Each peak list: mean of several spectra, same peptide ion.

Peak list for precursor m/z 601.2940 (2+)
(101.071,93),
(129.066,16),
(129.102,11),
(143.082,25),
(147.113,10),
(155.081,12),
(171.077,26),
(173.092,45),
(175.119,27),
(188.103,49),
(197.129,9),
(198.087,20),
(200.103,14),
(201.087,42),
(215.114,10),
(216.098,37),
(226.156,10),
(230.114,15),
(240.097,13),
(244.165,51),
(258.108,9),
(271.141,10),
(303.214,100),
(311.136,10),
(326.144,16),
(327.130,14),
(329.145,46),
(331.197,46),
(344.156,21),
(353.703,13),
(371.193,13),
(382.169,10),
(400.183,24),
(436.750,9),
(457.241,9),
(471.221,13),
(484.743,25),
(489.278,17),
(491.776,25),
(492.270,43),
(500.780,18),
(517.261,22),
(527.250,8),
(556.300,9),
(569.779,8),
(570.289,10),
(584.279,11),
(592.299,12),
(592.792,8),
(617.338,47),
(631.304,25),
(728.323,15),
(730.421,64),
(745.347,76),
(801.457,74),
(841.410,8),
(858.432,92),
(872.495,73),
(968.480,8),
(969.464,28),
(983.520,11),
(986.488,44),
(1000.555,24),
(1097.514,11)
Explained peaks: 147.113 -> y1 +K | 244.165 -> y2 +P | 331.197 -> y3 +S | 517.261 -> y5 +GE | 631.304 -> y6 +N | 745.347 -> y7 +N | 858.432 -> y8 +L | 986.488 -> y9 +Q | 216.098 -> b2 +NT | 344.156 -> b3 +Q | 457.241 -> b4 +L | 129.102 -> y1-H2O | 226.156 -> y2-H2O | 728.323 -> y7-NH3 | 841.410 -> y8-NH3 | 968.480 -> y9-H2O | 969.464 -> y9-NH3 | 484.743 -> y9-H2O(2+) | 198.087 -> b2-H2O | 326.144 -> b3-H2O | 327.130 -> b3-NH3 | 188.103 -> a2 | 101.071 -> imm(Q)
Call: NTQLNNGESPK (almost certain)
PTMs: none | Share of listed intensity explained: 43% | Protein: ADP-L-glycero-D-manno-heptose-6-epimerase (hldD, P67910) | Location: 189-199 | Residues the ladder does not order: N1-T2, G7-E8

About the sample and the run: organism=Escherichia coli. Method used for fragmentation: HCD.